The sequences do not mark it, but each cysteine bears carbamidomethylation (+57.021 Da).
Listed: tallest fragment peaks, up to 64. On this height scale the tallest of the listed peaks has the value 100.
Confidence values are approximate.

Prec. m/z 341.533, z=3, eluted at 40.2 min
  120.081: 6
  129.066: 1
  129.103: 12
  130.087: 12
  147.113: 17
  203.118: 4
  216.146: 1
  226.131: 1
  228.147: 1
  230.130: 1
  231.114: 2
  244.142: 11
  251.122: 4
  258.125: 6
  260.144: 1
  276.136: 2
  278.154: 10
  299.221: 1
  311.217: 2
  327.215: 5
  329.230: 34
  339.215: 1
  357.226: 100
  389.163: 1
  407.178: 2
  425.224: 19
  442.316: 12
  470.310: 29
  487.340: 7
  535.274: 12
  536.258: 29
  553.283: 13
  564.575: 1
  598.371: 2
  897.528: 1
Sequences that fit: {"RSLIQFMK": "99%"}
Monoisotopic mass: 1021.5743 Da
Intensity explained: 89%
Cleavages seen: 6 of 7
From protein: Carboxypeptidase D (CPD, O75976)
Protein positions: 783-790
Protein's organism: Homo sapiens
Measured neutral mass: 1021.577 Da
Order not fixed by the main ion series: R1-S2
Matched peaks: immonium F 120.081, y_1-H2O 129.103, y_1-NH3 130.087, y_1 147.113, a_2 216.146, b_2-H2O 226.131, b_2 244.142, y_2-H2O 260.144, int QF 276.136, y_2 278.154, a_3 329.230, b_3-H2O 339.215, b_3 357.226, int QFM 407.178, y_3 425.224, a_4 442.316, b_4 470.310, y_4-H2O 535.274, y_4-NH3 536.258, y_4 553.283, b_5 598.371

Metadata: The sample is from Homo sapiens. Proteolysis was carried out with trypsin. The experiment used HCD for fragmentation.